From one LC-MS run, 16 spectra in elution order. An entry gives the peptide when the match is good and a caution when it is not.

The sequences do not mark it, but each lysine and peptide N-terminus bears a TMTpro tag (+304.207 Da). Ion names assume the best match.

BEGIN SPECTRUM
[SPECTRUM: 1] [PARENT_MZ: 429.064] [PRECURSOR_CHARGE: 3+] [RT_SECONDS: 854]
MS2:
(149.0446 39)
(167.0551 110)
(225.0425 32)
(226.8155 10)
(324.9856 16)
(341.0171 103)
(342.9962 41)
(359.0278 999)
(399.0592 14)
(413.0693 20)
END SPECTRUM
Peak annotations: none made
Match: unassigned
Observed mass: 1284.170 Da

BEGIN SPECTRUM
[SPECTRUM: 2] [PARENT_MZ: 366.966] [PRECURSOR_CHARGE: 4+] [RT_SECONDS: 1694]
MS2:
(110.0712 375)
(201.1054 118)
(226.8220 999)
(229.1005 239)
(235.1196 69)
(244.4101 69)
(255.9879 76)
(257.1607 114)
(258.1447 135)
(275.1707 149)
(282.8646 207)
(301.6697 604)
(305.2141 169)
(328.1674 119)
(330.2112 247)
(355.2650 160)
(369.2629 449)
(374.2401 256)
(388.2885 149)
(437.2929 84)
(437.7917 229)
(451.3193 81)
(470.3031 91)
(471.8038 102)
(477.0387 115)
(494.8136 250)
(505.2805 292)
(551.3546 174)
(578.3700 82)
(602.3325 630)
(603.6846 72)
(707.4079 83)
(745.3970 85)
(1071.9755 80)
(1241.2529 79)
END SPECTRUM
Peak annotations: none made
Match: unassigned
Observed mass: 1463.835 Da

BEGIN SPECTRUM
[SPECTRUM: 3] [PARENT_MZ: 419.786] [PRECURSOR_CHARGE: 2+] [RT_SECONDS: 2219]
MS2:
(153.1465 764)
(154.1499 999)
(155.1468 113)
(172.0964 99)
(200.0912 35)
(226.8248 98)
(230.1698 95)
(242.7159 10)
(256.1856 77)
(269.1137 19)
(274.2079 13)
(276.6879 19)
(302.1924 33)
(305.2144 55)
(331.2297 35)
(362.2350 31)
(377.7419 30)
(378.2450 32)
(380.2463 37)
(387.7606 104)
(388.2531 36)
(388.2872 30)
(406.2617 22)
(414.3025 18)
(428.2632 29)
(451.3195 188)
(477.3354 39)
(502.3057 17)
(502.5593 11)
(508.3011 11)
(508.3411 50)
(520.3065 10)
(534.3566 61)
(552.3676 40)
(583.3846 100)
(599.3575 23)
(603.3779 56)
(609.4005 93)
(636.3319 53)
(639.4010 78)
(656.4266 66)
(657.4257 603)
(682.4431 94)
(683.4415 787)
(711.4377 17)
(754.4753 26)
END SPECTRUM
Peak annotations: none made
Match: unassigned
Observed mass: 837.557 Da

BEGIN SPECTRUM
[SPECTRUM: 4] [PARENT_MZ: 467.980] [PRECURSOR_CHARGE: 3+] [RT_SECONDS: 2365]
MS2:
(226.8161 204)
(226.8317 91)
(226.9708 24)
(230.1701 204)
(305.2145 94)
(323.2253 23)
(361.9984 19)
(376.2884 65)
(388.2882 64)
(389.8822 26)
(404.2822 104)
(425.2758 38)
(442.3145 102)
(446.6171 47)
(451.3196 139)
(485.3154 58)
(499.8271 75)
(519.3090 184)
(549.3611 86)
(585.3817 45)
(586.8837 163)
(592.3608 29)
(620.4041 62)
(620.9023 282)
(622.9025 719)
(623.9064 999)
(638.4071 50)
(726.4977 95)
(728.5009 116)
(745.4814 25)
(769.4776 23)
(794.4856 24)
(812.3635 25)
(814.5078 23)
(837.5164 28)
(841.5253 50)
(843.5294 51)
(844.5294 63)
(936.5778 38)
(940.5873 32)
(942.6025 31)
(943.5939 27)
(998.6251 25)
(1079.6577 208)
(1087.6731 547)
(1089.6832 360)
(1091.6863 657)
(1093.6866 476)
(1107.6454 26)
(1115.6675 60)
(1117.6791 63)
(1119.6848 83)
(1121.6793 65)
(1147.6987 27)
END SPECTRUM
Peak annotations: none made
Match: no reliable match
Observed mass: 1400.918 Da

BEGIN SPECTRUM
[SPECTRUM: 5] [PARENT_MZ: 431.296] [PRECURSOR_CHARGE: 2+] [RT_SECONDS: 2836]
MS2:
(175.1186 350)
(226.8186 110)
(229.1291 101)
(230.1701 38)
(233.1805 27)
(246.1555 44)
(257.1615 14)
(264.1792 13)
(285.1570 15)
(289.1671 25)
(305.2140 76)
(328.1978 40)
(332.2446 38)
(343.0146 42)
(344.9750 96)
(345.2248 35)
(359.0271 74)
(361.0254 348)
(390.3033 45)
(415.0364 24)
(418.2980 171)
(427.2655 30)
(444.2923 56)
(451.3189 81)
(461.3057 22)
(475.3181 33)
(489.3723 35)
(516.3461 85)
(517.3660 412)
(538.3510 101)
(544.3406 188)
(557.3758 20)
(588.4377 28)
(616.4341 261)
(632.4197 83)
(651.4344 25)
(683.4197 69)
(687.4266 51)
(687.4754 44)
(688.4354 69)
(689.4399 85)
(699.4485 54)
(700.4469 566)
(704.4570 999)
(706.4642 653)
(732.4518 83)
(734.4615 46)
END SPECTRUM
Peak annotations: none made
Match: no peptide assigned
Observed mass: 860.577 Da

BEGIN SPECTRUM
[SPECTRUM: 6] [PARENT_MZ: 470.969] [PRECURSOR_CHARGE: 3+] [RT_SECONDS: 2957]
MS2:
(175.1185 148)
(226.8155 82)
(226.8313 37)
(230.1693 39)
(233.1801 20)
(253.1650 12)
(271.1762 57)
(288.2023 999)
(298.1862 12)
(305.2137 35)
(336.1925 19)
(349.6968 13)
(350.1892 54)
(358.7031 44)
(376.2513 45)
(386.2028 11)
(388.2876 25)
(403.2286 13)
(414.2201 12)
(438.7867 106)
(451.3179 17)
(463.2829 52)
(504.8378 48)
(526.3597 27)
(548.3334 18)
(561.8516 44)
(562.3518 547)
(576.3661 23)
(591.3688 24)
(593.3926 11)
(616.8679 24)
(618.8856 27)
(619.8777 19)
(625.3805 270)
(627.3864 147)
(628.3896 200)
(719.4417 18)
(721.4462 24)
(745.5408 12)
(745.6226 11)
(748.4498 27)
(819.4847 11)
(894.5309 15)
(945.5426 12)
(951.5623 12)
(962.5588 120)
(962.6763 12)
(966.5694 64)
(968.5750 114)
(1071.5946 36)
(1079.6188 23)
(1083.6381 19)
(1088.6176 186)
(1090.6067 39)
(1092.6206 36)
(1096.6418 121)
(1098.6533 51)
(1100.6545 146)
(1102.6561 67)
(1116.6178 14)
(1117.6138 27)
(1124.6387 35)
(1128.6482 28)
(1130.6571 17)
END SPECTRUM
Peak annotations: y(1) = 175.1185; y(2) = 288.2023; y(3) = 403.2286; b(1) = 376.2513; b(2) = 463.2829; b(3) = 576.3661; b(4)(2+) = 504.8378; b(5)(2+) = 562.3518; y(2)-NH3 = 271.1762; y(3)-NH3 = 386.2028; internal-KD = 548.3334; internal-SLKD = 748.4498; cleaved tag = 305.2137
Match: ASLKDIR 90%
PTMs: only the fixed ones; Bond coverage: 6 of 6; Observed mass: 1409.885 Da

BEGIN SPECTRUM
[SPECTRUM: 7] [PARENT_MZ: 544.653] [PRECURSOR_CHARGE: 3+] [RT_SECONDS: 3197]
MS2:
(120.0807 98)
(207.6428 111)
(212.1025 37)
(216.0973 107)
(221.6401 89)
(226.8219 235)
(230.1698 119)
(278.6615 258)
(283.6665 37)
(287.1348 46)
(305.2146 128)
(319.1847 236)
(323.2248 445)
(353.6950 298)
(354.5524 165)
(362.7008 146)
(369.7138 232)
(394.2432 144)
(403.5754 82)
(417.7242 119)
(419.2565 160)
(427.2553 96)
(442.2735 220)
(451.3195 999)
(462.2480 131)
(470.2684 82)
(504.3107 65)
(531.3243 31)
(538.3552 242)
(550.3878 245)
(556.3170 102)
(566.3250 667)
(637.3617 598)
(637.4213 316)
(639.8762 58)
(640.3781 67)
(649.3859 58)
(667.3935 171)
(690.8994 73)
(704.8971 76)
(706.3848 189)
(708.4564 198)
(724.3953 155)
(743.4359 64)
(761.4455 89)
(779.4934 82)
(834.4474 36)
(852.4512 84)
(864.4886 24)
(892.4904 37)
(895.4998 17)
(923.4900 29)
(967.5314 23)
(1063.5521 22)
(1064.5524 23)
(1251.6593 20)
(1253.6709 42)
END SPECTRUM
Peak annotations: none made
Match: no reliable match
Observed mass: 1630.937 Da

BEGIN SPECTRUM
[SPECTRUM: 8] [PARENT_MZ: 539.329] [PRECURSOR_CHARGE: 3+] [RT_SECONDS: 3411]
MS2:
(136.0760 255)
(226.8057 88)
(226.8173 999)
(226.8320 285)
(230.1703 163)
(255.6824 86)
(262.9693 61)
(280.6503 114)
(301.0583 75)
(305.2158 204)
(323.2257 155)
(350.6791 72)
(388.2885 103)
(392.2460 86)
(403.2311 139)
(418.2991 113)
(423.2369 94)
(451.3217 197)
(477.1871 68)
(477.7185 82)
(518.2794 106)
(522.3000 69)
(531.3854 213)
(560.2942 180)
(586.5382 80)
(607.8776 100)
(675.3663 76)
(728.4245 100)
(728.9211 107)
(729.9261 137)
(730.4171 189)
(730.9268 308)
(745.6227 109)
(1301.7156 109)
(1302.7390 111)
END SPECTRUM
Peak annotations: none made
Match: unidentified
Observed mass: 1614.965 Da

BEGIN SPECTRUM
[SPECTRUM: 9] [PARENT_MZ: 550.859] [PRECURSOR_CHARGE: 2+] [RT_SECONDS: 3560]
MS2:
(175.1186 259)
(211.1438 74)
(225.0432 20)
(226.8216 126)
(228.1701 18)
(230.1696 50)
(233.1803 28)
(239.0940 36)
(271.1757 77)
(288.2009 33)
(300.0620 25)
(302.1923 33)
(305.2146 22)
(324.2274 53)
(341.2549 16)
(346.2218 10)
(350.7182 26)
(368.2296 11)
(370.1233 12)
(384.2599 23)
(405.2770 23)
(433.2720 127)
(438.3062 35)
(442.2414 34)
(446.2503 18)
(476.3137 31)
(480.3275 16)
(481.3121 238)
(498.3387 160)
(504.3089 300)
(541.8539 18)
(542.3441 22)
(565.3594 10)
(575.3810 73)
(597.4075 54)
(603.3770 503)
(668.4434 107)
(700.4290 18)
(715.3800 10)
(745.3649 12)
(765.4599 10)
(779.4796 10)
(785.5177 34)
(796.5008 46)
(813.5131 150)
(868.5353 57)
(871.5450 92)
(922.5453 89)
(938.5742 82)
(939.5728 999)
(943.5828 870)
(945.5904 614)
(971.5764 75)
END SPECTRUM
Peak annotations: y(1) = 175.1186; y(2) = 288.2009; y(4) = 498.3387; y(5) = 597.4075; y(6) = 668.4434; b(1) = 433.2720; b(2) = 504.3089; b(3) = 603.3770; b(4) = 700.4290; b(5) = 813.5131; y(2)-NH3 = 271.1757; y(3)-NH3 = 384.2599; y(4)-H2O = 480.3275; y(4)-NH3 = 481.3121; a(1) = 405.2770; a(2) = 476.3137; a(3) = 575.3810; a(5) = 785.5177; precursor-H2O(2+) = 541.8539; precursor-NH3(2+) = 542.3441; internal-PLL = 324.2274; cleaved tag = 305.2146
Match: QAVPLLR 99%
PTMs: only the fixed ones; Bond coverage: 6 of 6; Observed mass: 1099.703 Da

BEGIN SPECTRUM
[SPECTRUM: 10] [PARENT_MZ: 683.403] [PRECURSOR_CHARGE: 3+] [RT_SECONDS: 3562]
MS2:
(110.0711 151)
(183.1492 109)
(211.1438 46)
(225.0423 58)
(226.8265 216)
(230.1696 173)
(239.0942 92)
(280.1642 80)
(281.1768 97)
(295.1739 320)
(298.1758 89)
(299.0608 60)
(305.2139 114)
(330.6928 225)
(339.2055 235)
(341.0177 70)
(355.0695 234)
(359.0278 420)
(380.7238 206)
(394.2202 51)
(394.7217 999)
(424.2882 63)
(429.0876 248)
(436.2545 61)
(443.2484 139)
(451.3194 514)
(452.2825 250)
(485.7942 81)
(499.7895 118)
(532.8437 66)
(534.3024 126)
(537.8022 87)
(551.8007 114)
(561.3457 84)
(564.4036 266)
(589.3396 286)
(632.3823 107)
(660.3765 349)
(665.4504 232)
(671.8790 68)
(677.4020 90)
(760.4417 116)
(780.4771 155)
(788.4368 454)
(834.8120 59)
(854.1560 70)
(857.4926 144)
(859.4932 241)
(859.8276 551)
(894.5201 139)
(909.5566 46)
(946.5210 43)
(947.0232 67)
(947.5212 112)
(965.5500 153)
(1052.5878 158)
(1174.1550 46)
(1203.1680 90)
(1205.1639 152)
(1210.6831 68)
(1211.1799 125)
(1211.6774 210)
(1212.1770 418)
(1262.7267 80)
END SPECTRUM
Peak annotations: none made
Match: unassigned
Observed mass: 2047.187 Da

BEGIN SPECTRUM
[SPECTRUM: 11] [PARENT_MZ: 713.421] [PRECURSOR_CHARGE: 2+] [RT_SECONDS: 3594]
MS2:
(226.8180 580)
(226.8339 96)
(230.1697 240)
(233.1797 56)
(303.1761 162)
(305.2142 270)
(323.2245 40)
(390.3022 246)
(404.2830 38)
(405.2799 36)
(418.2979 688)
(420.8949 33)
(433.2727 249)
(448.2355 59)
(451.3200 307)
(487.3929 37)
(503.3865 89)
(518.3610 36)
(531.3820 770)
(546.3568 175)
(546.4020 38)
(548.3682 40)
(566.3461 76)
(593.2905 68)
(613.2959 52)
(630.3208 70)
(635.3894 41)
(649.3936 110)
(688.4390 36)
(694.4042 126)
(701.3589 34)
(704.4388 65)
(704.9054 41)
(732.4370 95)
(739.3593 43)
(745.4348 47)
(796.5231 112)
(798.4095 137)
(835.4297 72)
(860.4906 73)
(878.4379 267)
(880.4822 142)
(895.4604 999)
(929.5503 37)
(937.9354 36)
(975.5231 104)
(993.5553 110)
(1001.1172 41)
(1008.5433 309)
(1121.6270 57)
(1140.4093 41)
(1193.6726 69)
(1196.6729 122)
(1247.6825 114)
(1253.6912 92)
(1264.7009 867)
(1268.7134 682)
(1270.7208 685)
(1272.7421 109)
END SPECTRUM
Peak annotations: y(2) = 303.1761; y(5) = 630.3208; y(6) = 701.3589; y(7) = 798.4095; y(8) = 895.4604; y(8)(2+) = 448.2355; y(9) = 1008.5433; b(1) = 418.2979; b(2) = 531.3820; b(5) = 796.5231; y(5)-NH3 = 613.2959; y(8)-NH3 = 878.4379; a(1) = 390.3022; a(2) = 503.3865; precursor-NH3(2+) = 704.9054; internal-PPAPTE = 593.2905; cleaved tag = 305.2142
Match: LLPPAPTEQR 85%
PTMs: only the fixed ones; Bond coverage: 6 of 9; Observed mass: 1424.827 Da

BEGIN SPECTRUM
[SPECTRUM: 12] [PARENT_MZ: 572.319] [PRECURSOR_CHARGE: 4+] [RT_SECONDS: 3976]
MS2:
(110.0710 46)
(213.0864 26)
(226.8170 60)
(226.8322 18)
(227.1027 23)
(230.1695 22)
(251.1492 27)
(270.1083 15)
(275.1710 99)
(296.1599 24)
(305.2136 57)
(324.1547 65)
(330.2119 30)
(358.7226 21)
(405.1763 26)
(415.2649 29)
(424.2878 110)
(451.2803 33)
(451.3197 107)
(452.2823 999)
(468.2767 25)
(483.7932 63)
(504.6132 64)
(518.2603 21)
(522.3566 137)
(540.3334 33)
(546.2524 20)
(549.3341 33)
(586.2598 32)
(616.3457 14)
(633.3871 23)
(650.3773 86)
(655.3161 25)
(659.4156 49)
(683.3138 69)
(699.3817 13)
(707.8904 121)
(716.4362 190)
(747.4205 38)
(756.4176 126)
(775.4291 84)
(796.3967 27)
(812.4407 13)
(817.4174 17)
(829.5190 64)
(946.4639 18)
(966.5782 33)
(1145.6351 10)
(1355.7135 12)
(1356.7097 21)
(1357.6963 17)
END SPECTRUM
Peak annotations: none made
Match: unidentified
Observed mass: 2285.247 Da

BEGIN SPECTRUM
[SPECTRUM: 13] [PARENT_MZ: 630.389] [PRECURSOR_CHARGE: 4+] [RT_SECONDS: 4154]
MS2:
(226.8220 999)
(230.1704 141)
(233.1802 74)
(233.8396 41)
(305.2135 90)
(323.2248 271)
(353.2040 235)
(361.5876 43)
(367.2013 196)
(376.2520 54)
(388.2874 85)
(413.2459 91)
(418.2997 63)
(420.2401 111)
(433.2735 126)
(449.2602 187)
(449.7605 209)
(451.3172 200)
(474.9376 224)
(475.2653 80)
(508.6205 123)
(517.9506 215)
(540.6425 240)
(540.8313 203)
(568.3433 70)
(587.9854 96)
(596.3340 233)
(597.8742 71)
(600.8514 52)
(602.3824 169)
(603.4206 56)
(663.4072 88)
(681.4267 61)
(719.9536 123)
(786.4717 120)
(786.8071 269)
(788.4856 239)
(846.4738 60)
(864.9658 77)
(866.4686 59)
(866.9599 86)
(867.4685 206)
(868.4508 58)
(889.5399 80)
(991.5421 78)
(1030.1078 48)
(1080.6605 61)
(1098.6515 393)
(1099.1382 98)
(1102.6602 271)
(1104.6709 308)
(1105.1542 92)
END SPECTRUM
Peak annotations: y(1) = 451.3172; y(3) = 681.4267; y(6)(2+) = 663.4072; y(7)(2+) = 719.9536; b(1) = 420.2401; b(4) = 1080.6605; b(4)(2+) = 540.8313; cleaved tag = 305.2135
Match: DLKDIPKDVMK 55%
Observed mass: 2517.527 Da

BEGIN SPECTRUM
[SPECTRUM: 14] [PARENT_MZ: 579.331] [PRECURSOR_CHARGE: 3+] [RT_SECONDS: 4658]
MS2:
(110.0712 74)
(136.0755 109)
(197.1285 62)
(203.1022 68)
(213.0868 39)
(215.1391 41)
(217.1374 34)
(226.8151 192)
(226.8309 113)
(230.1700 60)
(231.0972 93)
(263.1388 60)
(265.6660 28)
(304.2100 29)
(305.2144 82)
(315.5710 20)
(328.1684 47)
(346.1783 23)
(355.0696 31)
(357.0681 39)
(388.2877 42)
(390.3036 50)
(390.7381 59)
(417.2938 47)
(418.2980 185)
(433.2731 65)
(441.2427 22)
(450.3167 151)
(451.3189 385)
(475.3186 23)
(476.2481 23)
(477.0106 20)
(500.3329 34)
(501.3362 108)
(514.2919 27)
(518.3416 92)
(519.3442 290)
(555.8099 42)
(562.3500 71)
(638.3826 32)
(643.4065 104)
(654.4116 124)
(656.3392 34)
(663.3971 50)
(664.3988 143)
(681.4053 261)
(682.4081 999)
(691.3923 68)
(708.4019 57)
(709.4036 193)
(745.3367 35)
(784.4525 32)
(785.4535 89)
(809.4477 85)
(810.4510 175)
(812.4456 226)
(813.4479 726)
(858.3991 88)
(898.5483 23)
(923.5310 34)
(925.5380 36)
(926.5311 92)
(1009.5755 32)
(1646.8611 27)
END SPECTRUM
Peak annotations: y(1) = 451.3189; y(3) = 709.4036; y(4) = 810.4510; y(5) = 923.5310; b(1) = 418.2980; b(2) = 519.3442; b(3) = 682.4081; b(4) = 813.4479; b(5) = 926.5311; y(2)-H2O = 562.3500; y(3)-H2O = 691.3923; b(2)-H2O = 501.3362; b(3)-H2O = 664.3988; b(6)-H2O = 1009.5755; a(1) = 390.3036; a(3) = 654.4116; a(4) = 785.4535; internal-LT-H2O = 197.1285; internal-TE-CO = 203.1022; internal-TE-H2O = 213.0868; internal-LT = 215.1391; internal-TE = 231.0972; internal-MLT-H2O = 328.1684; internal-MLT = 346.1783; Y immonium = 136.0755; cleaved tag = 305.2144
Match: LTYMLTEEK 60%; else LTYMITEEK 35%
Observed mass: 1734.971 Da

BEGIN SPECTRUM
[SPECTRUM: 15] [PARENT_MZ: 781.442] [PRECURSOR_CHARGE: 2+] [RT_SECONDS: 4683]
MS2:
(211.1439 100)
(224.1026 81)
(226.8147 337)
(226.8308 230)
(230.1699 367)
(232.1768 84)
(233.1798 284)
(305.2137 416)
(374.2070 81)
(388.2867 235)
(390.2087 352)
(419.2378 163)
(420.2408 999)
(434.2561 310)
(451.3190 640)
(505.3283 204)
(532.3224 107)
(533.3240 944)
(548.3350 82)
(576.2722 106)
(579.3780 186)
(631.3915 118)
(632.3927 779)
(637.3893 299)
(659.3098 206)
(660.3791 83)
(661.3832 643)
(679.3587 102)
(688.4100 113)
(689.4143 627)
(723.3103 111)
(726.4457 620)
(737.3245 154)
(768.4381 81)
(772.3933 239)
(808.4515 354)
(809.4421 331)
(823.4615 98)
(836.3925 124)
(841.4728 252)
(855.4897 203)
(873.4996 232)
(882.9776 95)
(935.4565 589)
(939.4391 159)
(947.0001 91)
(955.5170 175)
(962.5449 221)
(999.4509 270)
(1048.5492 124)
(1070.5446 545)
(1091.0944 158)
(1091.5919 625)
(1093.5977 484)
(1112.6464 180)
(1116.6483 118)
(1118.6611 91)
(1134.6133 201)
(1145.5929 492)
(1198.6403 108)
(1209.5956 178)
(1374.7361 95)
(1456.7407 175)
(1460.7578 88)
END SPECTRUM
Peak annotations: none made
Match: no confident match
Observed mass: 1560.869 Da
A peptide near this m/z would explain some peaks: EVVGPSFNPIYIM(+15.99)ADSGAR [z=3] - y(4) = 390.2087; b(2) = 533.3240; y(6) = 576.2722; b(3) = 632.3927; b(4) = 689.4143; y(7) = 723.3103; y(8) = 836.3925; b(6) = 873.4996; y(9) = 999.4509; b(8) = 1134.6133; y(11) = 1209.5956

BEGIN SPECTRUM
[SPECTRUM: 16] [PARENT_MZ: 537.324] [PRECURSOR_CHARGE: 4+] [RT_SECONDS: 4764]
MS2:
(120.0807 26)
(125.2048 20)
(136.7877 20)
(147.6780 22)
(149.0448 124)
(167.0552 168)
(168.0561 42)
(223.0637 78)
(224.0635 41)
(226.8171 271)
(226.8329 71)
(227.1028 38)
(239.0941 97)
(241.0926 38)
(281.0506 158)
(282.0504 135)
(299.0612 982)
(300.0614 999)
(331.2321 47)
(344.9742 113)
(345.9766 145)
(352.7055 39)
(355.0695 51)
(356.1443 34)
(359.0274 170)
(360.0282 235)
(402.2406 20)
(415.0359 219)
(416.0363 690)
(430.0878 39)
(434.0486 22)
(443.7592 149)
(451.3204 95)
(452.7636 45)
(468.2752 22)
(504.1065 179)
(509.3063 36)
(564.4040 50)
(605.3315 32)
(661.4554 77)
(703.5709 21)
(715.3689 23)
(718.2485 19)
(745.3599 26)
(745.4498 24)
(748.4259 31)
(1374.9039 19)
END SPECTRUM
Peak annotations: y(1) = 451.3204; y(2) = 564.4040; y(3) = 661.4554; y(3)(2+) = 331.2321; b(1) = 468.2752; b(2) = 605.3315; b(3)(2+) = 352.7055; b(4)(2+) = 402.2406; b(5)(2+) = 452.7636; b(6)(2+) = 509.3063; b(5)-H2O(2+) = 443.7592
Match: YHVVTLPEELPLK 90%
PTMs: only the fixed ones; Bond coverage: 9 of 12; Observed mass: 2145.267 Da

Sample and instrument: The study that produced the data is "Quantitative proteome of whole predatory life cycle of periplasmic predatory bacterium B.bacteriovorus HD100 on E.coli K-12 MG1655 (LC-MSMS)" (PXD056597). The sample is from Bdellovibrio bacteriovorus HD100. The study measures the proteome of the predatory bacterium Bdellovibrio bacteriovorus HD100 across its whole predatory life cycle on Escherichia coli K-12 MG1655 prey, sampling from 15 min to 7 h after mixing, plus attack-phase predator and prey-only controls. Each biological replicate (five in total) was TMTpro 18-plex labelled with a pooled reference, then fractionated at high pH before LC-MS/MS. Sample details: strain: HD100 and K-12 MG1655; material: cell pellet; genotype: wild type; medium: Ca/HEPES buffer. Digestion was done with trypsin. The mass spectrometer was Orbitrap Fusion Lumos.